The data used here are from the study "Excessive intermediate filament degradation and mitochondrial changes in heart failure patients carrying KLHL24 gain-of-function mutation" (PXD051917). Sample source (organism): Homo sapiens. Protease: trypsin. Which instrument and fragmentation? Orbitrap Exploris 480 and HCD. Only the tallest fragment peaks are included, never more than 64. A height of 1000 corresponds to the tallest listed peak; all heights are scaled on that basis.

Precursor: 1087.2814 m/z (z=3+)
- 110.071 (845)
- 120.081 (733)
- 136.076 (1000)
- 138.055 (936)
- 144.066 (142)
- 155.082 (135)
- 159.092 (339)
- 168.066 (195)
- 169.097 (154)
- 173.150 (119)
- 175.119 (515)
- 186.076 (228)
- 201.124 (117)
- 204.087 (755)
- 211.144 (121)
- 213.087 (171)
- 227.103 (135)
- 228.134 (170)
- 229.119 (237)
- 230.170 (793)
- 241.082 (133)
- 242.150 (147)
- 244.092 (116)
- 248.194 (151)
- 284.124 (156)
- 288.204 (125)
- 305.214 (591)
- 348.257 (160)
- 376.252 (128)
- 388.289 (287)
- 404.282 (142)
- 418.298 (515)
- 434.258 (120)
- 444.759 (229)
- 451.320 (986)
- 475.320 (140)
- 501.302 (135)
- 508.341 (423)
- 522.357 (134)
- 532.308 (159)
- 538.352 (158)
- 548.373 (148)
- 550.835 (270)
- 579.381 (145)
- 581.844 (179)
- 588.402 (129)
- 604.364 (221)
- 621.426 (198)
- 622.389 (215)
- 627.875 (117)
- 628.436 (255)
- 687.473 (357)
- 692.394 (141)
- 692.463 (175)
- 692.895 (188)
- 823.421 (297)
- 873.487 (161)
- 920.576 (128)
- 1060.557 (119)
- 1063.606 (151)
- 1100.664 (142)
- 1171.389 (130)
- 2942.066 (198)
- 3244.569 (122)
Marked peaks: 120.081 [Imm-F], 136.076 [Imm-Y], 159.092 [Imm-W], 305.214 [cleaved tag], 434.258 [b1], 451.320 [y1], 508.341 [y2], 604.364 [b3], 621.426 [y3], 920.576 [y6], 1100.664 [b8]
Suggested sequence: (tmtpro)-EAVLNGLVATEVLMWFYVGEIIGK(tmtpro) (fairly confident, 90%)
Elemental formula: C141[13C]14H245N29[15N]4O40S | Theoretical neutral mass: 3258.8223 Da | Explained intensity: 28% | Cleavages seen: 7 of 23 | Precursor neutral mass: 3258.822 Da | Order not fixed by the main ion series: A2-V3, L4-V8, A9-V18, G19-I21